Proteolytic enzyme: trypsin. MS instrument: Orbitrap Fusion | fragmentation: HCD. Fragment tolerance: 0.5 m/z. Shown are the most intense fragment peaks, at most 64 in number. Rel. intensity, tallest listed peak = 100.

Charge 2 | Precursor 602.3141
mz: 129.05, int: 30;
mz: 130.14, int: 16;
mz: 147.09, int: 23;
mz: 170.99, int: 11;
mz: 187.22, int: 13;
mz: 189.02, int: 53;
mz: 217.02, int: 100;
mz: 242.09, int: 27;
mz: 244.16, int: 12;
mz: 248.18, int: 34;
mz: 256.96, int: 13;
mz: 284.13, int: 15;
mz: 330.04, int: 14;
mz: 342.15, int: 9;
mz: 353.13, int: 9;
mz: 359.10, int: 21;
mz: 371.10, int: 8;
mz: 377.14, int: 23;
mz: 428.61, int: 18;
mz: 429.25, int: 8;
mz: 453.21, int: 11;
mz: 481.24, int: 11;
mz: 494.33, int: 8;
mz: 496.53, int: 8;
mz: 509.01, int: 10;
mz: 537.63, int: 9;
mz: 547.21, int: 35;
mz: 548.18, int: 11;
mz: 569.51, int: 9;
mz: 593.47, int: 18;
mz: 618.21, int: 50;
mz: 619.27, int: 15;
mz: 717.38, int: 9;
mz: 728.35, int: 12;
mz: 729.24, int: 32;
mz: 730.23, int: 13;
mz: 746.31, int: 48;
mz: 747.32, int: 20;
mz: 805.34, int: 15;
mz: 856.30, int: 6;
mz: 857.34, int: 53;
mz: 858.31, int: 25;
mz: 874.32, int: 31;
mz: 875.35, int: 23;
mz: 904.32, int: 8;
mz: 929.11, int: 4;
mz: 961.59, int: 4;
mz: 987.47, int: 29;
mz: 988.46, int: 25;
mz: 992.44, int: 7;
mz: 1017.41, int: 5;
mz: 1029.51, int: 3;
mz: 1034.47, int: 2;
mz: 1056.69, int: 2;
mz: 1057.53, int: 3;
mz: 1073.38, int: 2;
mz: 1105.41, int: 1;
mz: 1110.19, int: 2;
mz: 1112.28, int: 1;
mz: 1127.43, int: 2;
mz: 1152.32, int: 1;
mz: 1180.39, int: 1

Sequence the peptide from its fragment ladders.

Precursor: m/z 602.3141; charge: 2+; neutral mass: 1202.614 Da.

Start at 19.018 (water plus a proton) and follow the y series from the C-terminus:
y1 147.09: +128.07 = K/Q
y2 248.18: +101.09 = T
y3 377.14: +128.96 = E
y5 547.21: +170.07 = a gap (could be A + V, or G + L/I, in either order)
y6 618.21: +71.00 = A
y7 746.31: +128.10 = K/Q
y8 874.32: +128.01 = K/Q
y9 987.47: +113.15 = L/I
Delta (MH+ - last y): 216.15 = a gap (could be C + L/I, or D + T, or E + S, in either order)

In the b series, reading runs from the N-terminus and begins at a proton (1.007):
b2 217.02: +216.01 = a gap (could be C + L/I, or D + T, or E + S, in either order)
b3 330.04: +113.02 = L/I
b ion 1057.53: +727.49 = a gap, not read here
Between the last b ion and the whole peptide (MH+ - H2O): 128.08 = K/Q

Partial sequence: <gap 216.01>L(K/Q)(K/Q)A<gap 170.07>ET(K/Q). L stands for leucine or isoleucine, which have the same mass.

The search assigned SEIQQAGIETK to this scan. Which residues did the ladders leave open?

216.01 Da is SE, whose residues add up to 216.075.
170.07 Da is GI, whose residues add up to 170.106.
The peptide's calculated mass is 1202.614 Da.

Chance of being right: 99%
Marked peaks: 129.05 -> y1-H2O, 147.09 -> y1, 189.02 -> a2, 217.02 -> b2, 248.18 -> y2, 330.04 -> b3, 359.10 -> y3-H2O, 377.14 -> y3, 428.61 -> y8-H2O 2+, 494.33 -> y9 2+, 547.21 -> y5, 548.18 -> y5 isotope, 593.47 -> prec-H2O 2+, 618.21 -> y6, 619.27 -> y6 isotope, 728.35 -> y7-H2O, 746.31 -> y7, 747.32 -> y7 isotope, 856.30 -> y8-H2O, 857.34 -> y8-NH3, 858.31 -> y8-NH3 isotope, 874.32 -> y8, 987.47 -> y9, 1029.51 -> a10, 1057.53 -> b10